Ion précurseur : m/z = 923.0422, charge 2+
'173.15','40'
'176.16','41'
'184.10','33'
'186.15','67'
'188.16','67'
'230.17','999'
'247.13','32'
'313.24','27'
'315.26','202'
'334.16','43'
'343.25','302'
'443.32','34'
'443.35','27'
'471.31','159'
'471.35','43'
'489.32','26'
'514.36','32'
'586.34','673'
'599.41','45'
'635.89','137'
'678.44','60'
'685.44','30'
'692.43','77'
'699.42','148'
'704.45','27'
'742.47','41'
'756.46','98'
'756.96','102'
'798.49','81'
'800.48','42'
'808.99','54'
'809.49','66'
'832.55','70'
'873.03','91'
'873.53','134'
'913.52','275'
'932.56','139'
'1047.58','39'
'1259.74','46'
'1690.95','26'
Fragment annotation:
ion	m/z
y4	704.45
y5 +K[+100.0160]	932.56
y6 +D	1047.58
y8 +LV	1259.74
b1 +[+229.1629]-L	343.25
b2 +Q	471.31
b3 +D	586.34
b4 +L	699.42
b5 +V	798.49
b6 +D	913.52
a1	315.26
a2	443.32
intact tag	230.17
Rank 1: [+229.1629]-LQDLVDK[+100.0160]LQSK[+229.1629]
Match probability: 0.90
Mods: a TMT 6/10/11-plex tag on the N-terminus, succinylation on K7 and a TMT 6/10/11-plex tag on K11; Matched intensity: 67%; Cleavages seen: 7 of 10; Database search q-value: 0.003; Protein: Myosin-1 (Myh1, Q5SX40); Position in protein: 1871-1881; Precursor neutral mass: 1844.070 Da

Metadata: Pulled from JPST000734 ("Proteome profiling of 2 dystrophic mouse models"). The sample under study is from Mus musculus. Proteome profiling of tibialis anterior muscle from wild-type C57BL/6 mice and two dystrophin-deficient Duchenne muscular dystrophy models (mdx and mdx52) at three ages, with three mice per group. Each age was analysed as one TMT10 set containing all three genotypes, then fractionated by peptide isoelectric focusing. Conditions of this sample: strain: C57BL/6 background; material: tibialis anterior muscle; health: mixed: healthy and Duchenne muscular dystrophy models; time: 16 weeks of age; multiplexed genotypes: wild type, mdx, mdx52 (3 mice each); fraction: IEF fraction 19. Digest: trypsin. Recorded with HCD fragmentation (instrument: Q Exactive).